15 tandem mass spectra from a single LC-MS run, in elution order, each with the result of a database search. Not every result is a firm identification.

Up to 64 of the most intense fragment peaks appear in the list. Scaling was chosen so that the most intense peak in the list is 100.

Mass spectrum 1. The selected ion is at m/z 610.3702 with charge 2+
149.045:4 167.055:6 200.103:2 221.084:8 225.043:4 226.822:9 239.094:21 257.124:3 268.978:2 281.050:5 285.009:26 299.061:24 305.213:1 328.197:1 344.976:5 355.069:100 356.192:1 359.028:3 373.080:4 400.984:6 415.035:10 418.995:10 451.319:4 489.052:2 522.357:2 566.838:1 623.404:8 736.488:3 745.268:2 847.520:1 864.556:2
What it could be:
- AQGVQLTAK[TMTpro] - 0.90
Formula: C47[13C]7H95N13[15N]2O16
Calculated mass: 1218.7257 Da
Intensity explained: 10%
Fragment matches:
200.103: b(2)
257.124: b(3)
305.213: whole tag
328.197: a(4)
356.192: b(4)
451.319: y(1)
522.357: y(2)
623.404: y(3)
736.488: y(4)
847.520: y(5)-NH3

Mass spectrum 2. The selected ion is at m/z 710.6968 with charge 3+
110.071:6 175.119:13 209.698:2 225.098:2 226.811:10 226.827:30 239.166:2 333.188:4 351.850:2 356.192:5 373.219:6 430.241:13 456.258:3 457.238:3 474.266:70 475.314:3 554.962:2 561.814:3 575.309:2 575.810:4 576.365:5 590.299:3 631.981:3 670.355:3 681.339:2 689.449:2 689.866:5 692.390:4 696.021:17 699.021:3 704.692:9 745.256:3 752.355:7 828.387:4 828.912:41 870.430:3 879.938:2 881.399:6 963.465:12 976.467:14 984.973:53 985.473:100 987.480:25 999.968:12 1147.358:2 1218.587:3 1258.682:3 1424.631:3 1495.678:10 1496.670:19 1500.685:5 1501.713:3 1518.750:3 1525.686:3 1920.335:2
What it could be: unassigned

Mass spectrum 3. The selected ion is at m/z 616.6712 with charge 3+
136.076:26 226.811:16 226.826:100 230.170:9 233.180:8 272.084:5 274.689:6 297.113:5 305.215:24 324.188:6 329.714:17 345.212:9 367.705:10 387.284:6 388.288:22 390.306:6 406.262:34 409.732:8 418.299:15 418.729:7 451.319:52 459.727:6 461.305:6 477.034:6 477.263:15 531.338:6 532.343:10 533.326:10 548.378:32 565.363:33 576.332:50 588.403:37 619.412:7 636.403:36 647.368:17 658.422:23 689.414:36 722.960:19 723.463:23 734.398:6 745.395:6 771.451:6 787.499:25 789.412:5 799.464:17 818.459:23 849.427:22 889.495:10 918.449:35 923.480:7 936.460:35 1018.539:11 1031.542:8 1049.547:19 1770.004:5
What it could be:
- [TMTpro]-IN[Deamidated]NSDSLYANK[TMTpro] - 0.55
- [TMTpro]-INN[Deamidated]SDSLYANK[TMTpro] - 0.45
These differ only in where the modification sits.
Organism: Bdellovibrio bacteriovorus
Fragment matches, assuming the first:
136.076: immonium Y
305.215: whole tag
390.306: a(1)
418.299: b(1)
451.319: y(1)
533.326: b(2)
565.363: y(2)
636.403: y(3)
647.368: b(3)
734.398: b(4)
799.464: y(4)
849.427: b(5)
918.449: b(6)-H2O
936.460: b(6)
1031.542: b(7)-H2O
1049.547: b(7)

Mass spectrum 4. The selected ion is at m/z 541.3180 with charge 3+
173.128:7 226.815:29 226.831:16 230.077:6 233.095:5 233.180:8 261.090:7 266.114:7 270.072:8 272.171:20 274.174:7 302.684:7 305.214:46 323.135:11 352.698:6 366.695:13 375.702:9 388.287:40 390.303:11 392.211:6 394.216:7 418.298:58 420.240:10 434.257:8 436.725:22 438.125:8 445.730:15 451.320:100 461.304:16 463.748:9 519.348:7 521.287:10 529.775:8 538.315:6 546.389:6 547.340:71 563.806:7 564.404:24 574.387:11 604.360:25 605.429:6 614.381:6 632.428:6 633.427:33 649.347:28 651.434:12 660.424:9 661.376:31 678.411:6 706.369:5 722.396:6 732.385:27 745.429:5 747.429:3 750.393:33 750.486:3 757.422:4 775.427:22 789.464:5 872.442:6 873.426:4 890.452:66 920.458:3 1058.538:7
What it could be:
- [TMTpro]-LEGGNDVS[Dehydrated]LK[TMTpro] - 0.60
- [TMTpro]-LEGGND[Dehydrated]VSLK[TMTpro] - 0.20
- none of these - 0.20
These differ only in where the modification sits.
Fragment matches, assuming the first:
230.077: internal ND
305.214: whole tag
390.303: a(1)
418.298: b(1)
451.320: y(1)
519.348: a(2)
546.389: y(2)-H2O
547.340: b(2)
564.404: y(2)
604.360: b(3)
633.427: y(3)
661.376: b(4)
747.429: a(5)
757.422: b(5)-H2O
775.427: b(5)
872.442: b(6)-H2O
873.426: b(6)-NH3
890.452: b(6)
1058.538: b(8)

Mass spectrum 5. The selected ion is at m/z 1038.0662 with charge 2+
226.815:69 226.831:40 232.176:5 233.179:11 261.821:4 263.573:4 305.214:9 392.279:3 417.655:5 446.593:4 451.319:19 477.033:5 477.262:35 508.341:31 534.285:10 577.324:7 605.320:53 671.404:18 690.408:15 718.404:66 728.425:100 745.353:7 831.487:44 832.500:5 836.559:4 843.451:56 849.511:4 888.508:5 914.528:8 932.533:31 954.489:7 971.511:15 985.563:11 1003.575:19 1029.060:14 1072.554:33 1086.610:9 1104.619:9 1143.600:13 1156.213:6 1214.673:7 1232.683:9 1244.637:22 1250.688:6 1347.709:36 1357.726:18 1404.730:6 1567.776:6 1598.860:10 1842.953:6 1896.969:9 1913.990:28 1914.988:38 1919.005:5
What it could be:
- [TMTpro]-GDGAILTATQN[Deamidated]GYGK[TMTpro] - 0.99
Formula: C78[13C]14H149N19[15N]4O30
Calculated mass: 2074.1192 Da
Intensity explained: 73%
Fragment matches:
305.214: whole tag
451.319: y(1)
477.262: b(2)
508.341: y(2)
534.285: b(3)
577.324: a(4)
605.320: b(4)
671.404: y(3)
690.408: a(5)
718.404: b(5)
728.425: y(4)
831.487: b(6)
843.451: y(5)
914.528: b(7)-H2O
932.533: b(7)
954.489: y(6)-NH3
971.511: y(6)
985.563: b(8)-H2O
1003.575: b(8)
1029.060: prec-H2O++
1072.554: y(7)
1086.610: b(9)-H2O
1104.619: b(9)
1143.600: y(8)
1214.673: b(10)-H2O
1232.683: b(10)
1244.637: y(9)
1347.709: b(11)
1357.726: y(10)
1404.730: b(12)
1567.776: b(13)
1598.860: y(13)

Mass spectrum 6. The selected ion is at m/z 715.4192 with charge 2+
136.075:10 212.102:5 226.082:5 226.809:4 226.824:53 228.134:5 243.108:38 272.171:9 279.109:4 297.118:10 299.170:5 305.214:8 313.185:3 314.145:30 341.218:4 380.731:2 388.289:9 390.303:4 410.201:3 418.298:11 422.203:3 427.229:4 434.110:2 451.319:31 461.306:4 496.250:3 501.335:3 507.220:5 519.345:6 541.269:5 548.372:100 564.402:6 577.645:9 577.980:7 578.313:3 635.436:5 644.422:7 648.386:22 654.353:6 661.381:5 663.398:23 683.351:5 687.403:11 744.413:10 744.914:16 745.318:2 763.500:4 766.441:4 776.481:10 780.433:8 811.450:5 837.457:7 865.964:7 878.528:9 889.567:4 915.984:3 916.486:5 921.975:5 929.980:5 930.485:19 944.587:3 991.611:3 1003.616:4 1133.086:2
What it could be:
- NQALNLIDPK[TMTpro] - 0.99
Formula: C57[13C]7H109N15[15N]2O19
Calculated mass: 1428.8261 Da
Intensity explained: 47%
Organism: Bdellovibrio bacteriovorus
Fragment matches:
226.082: b(2)-NH3
228.134: internal LN
243.108: b(2)
297.118: b(3)-NH3
299.170: internal ALN
305.214: whole tag
313.185: internal QAL
314.145: b(3)
341.218: internal LNL
410.201: b(4)-NH3
427.229: b(4)
451.319: y(1)
541.269: b(5)
548.372: y(2)
654.353: b(6)
663.398: y(3)
776.481: y(4)
889.567: y(5)
1003.616: y(6)

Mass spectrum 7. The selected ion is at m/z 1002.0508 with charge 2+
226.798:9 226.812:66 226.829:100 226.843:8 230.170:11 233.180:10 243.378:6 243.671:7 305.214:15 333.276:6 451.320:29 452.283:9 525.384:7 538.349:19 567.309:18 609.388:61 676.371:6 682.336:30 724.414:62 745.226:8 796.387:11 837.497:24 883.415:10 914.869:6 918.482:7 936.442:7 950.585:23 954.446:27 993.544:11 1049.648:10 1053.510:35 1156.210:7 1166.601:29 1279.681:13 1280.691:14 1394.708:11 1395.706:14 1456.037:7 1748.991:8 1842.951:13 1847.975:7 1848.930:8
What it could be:
- [TMTpro]-FDDNSAVLIN[Deamidated]ASK[TMTpro] - 0.99
Formula: C76[13C]14H145N17[15N]4O29
Calculated mass: 2002.0868 Da
Intensity explained: 61%
Organism: Bdellovibrio bacteriovorus
Fragment matches:
305.214: whole tag
451.320: y(1)
452.283: b(1)
538.349: y(2)
567.309: b(2)
609.388: y(3)
682.336: b(3)
724.414: y(4)
796.387: b(4)
837.497: y(5)
883.415: b(5)
936.442: b(6)-H2O
950.585: y(6)
954.446: b(6)
993.544: prec-NH3++
1049.648: y(7)
1053.510: b(7)
1166.601: b(8)
1279.681: b(9)
1280.691: b(9) M+1
1394.708: b(10)
1395.706: b(10) M+1

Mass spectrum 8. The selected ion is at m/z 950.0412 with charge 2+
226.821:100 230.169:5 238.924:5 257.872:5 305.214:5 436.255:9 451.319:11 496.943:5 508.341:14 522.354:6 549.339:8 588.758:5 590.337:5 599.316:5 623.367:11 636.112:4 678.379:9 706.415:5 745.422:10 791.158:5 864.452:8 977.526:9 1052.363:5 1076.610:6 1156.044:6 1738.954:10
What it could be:
- [TMTpro]-MIEEGLVTVN[Deamidated]GK[TMTpro] - 0.90
Formula: C71[13C]14H145N15[15N]4O26S
Calculated mass: 1898.0680 Da
Intensity explained: 32%
Organism: Bdellovibrio bacteriovorus
Fragment matches:
305.214: whole tag
436.255: b(1)
451.319: y(1)
508.341: y(2)
549.339: b(2)
623.367: y(3)
678.379: b(3)
864.452: b(5)
977.526: b(6)
1076.610: b(7)

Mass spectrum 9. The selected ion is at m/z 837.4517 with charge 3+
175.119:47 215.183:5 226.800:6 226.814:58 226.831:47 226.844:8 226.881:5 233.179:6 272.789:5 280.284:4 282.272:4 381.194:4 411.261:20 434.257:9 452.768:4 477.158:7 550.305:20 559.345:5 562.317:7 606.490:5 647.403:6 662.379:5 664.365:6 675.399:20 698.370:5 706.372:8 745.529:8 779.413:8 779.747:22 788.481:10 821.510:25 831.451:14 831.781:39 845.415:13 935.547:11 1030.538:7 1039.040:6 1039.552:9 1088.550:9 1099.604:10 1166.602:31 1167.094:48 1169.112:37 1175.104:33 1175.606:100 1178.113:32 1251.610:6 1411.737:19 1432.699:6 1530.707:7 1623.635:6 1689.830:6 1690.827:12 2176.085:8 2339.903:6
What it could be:
- [TMTpro]-EQIIFPEIDYDK[TMTpro]VDR with a sodium ion in place of a proton (+21.982 Da) (unlocalised) - 0.90
Fragment matches:
175.119: y(1)
411.261: y(4)++
434.257: b(1)
550.305: y(6)++
562.317: b(2)
647.403: a(3)
664.365: y(8)++
675.399: b(3)
788.481: b(4)
821.510: y(4)
831.451: prec-H2O+++
831.781: prec-NH3+++
935.547: b(5)
1030.538: y(14)-NH3++
1039.040: y(14)++
1099.604: y(6)
1166.602: b(7)-NH3
1411.737: b(9)
1689.830: b(11)
1690.827: b(11) M+1

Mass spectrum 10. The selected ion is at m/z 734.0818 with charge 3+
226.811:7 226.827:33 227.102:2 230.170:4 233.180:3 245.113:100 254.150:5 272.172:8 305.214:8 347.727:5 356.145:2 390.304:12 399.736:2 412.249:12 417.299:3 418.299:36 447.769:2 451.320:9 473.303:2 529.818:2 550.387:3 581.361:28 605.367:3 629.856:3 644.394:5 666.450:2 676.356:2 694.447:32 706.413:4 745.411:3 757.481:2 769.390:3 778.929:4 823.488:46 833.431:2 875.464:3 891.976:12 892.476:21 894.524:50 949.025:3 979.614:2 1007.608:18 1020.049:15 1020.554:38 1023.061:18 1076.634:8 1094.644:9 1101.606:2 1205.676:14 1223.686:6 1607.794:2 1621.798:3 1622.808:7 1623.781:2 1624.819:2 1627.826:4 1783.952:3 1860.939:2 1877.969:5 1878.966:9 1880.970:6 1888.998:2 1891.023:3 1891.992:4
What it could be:
- [TMTpro]-LPELGEGVTEGELVK[TMTpro], carrying a sodium ion in place of a proton (+21.982 Da) at an undetermined site - 0.40
- none of these - 0.60
Fragment matches:
305.214: whole tag
390.304: a(1)
418.299: b(1)
451.320: y(1)
550.387: y(2)
644.394: b(3)
757.481: b(4)
778.929: y(12)++
891.976: y(14)++
892.476: y(14)++ M+1
1101.606: y(7)

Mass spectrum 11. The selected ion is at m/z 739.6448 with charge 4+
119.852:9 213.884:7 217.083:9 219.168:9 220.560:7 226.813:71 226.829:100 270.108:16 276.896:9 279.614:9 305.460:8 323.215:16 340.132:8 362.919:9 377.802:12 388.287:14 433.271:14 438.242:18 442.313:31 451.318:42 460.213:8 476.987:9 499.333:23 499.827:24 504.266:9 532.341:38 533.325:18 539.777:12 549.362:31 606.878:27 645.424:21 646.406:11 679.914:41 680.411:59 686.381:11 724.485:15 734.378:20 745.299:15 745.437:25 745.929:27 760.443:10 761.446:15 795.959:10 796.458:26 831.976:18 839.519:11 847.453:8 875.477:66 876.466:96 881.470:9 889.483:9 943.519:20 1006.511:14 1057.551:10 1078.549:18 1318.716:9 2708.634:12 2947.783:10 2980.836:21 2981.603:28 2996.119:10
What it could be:
- [TMTpro]-QVIDDMATDATMFDVN[Deamidated]K[TMTpro]K[TMTpro] - 0.95
Formula: C110[13C]21H214N24[15N]6O41S2
Calculated mass: 2954.5551 Da
Intensity explained: 35%
Fragment matches:
433.271: b(1)
442.313: y(2)++
451.318: y(1)
499.827: y(3)++
532.341: b(2)
549.362: y(4)++
606.878: y(5)++
645.424: b(3)
680.411: y(6)++
745.929: y(7)++
760.443: b(4)
796.458: y(8)++
831.976: y(9)++
875.477: b(5)
889.483: y(10)++
1006.511: b(6)

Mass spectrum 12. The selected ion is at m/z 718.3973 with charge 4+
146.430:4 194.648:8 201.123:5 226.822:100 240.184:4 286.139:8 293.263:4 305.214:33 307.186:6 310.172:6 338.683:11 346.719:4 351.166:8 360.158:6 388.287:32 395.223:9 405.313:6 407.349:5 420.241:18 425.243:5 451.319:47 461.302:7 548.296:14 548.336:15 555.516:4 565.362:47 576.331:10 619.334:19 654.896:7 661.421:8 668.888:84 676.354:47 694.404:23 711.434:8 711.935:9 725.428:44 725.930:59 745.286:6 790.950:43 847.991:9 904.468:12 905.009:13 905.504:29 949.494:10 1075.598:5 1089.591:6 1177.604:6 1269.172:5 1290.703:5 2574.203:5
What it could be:
- [TMTpro]-DQAGIDK[TMTpro]IMIDLDGT[Dehydrated]ENK[TMTpro] - 0.45
- [TMTpro]-DQAGIDK[TMTpro]IMIDLD[Dehydrated]GTENK[TMTpro] - 0.40
- none of these - 0.15
These differ only in where the modification sits.
Fragment matches, assuming the first:
286.139: internal GID
305.214: whole tag
360.158: internal MID
420.241: b(1)
451.319: y(1)
548.296: b(2)
548.336: y(2)-NH3
565.362: y(2)
619.334: b(3)
661.421: internal IDK[TMTpro]
668.888: b(7)++
676.354: b(4)
694.404: y(3)
725.428: b(8)++
725.930: b(8)++ M+1
790.950: b(9)++
904.468: b(6)
905.009: b(11)++
949.494: y(6)
1089.591: y(14)-NH3++
1177.604: y(8)

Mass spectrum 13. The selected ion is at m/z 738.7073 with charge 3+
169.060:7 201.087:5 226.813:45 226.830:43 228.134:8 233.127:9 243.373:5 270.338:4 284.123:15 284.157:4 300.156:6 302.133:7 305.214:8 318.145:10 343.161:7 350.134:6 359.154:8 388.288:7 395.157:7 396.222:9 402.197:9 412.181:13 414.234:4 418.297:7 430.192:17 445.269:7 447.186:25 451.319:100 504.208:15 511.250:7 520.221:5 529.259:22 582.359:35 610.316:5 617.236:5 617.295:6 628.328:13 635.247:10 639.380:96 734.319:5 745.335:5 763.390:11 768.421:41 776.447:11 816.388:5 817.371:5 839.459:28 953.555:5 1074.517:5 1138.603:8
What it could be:
- DSVGAVVMGPYADLAEGMK[TMTpro] - 0.99
Formula: C90[13C]7H157N21[15N]2O31S2
Calculated mass: 2213.1033 Da
Intensity explained: 66%
Fragment matches:
201.087: internal AE
228.134: internal VGA
284.123: b(3)-H2O
300.156: internal ADL
302.133: b(3)
305.214: whole tag
318.145: internal GPY
350.134: internal YAD
359.154: b(4)
402.197: a(5)
412.181: b(5)-H2O
430.192: b(5)
447.186: internal PYAD
451.319: y(1)
511.250: b(6)-H2O
529.259: b(6)
582.359: y(2)
610.316: b(7)-H2O
628.328: b(7)
639.380: y(3)
768.421: y(4)
816.388: b(9)
839.459: y(5)
1138.603: y(8)

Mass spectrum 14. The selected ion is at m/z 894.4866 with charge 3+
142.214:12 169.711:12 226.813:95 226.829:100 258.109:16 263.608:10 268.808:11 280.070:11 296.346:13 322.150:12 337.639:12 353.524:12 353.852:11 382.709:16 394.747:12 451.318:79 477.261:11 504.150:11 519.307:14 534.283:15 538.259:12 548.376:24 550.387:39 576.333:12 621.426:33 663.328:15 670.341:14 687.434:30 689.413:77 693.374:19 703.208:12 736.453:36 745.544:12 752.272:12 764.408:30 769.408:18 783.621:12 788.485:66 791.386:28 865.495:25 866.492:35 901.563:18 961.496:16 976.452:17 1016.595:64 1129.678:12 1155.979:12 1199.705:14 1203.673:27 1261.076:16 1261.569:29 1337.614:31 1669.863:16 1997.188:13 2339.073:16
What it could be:
- [TMTpro]-VDGLVLDLSNN[Deamidated]GGGSLEDAVK[TMTpro] - 0.75
- [TMTpro]-VDGLVLDLSN[Deamidated]NGGGSLEDAVK[TMTpro] - 0.15
Organism: Bdellovibrio bacteriovorus
Fragment matches, assuming the first:
451.318: y(1)
519.307: b(2)
550.387: y(2)
576.333: b(3)
621.426: y(3)
689.413: b(4)
736.453: y(4)
788.485: b(5)
865.495: y(5)
901.563: b(6)
1016.595: b(7)
1129.678: b(8)

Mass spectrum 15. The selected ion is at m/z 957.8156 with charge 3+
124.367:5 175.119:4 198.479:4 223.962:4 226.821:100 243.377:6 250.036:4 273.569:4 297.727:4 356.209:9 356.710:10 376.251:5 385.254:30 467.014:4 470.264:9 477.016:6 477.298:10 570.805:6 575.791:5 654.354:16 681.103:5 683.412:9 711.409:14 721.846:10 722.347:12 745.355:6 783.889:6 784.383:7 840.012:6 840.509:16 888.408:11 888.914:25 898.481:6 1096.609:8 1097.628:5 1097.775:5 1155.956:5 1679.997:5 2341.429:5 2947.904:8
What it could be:
- [TMTpro]-ATPHIN[Deamidated]AEMGDFADVVLMPGDPLR - 0.85
- none of these - 0.15
Formula: C120[13C]7H200N30[15N]2O39S2
Calculated mass: 2870.4267 Da
Intensity explained: 37%
Fragment matches:
175.119: y(1)
356.209: b(4)++
376.251: b(1)
385.254: y(3)
470.264: b(6)++
477.298: b(2)
654.354: y(6)
683.412: a(4)
711.409: b(4)
721.846: b(11)++
722.347: b(11)++ M+1
888.408: b(14)++
898.481: y(8)
1096.609: y(10)

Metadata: The protein sample was treated with trypsin for digestion. The mass spectrometer used for acquisition was Orbitrap Fusion Lumos.